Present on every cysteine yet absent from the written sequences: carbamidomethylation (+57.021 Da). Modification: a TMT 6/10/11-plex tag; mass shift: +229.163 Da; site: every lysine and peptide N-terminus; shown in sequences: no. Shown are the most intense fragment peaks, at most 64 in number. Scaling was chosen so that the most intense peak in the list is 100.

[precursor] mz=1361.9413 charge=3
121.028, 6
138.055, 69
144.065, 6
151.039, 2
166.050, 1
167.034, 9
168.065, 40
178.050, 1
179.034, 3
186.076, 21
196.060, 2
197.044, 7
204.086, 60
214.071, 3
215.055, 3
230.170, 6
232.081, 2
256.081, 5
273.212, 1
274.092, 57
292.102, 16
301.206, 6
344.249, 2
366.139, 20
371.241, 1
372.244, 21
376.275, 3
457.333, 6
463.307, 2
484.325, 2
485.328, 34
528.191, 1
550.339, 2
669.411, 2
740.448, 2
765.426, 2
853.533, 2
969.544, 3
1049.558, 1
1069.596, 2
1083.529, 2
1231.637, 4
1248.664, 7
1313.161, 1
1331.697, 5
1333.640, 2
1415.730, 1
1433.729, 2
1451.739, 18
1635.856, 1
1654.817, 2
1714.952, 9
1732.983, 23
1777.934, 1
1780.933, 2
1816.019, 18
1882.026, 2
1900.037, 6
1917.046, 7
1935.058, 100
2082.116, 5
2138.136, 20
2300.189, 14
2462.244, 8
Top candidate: AAIPSALDTN(HexNAc4Hex5Fuc1NeuAc2)SSK
Estimated confidence: very likely
PTMs: an N-glycan of composition HexNAc4Hex5Fuc1NeuAc2 on N10; Chemical formula: C159[13C]8H277N23[15N]2O90; Theoretical neutral mass: 4082.8076 Da; Error: -1.4 ppm; Explained intensity: 61%; Bonds covered: 10 of 12; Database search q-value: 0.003; Species: Homo sapiens; Residues whose order the peaks leave open: P4-S5, T9-N10
Fragment ions:
138.055,ox HexNAc fragment
144.065,ox HexNAc fragment
168.065,ox HexNAc-2H2O
186.076,ox HexNAc-H2O
204.086,ox HexNAc
230.170,tag ion
273.212,a1
274.092,ox NeuAc-H2O
292.102,ox NeuAc
301.206,b1
344.249,a2
366.139,ox HexHexNAc
372.244,b2
376.275,y1
457.333,a3
463.307,y2
485.328,b3
528.191,ox Hex2HexNAc
550.339,y3
669.411,b5
740.448,b6
765.426,y5
853.533,b7
1231.637,y10-NH3
1248.664,y10
1313.161,Y5(2+)
1732.983,Y0
2082.116,Y1+Fuc

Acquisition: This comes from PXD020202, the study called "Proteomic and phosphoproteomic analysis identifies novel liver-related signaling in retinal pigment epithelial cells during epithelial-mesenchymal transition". Sampled organism(s): Homo sapiens. Sample conditions: strain: hiPSC-derived retinal pigment epithelium (from IMR-90 fibroblast iPSCs); material: cells. Digestion protease: trypsin. The experiment used Q Exactive as its mass spectrometer. Charge deconvolution was applied to those fragments whose charge was readable.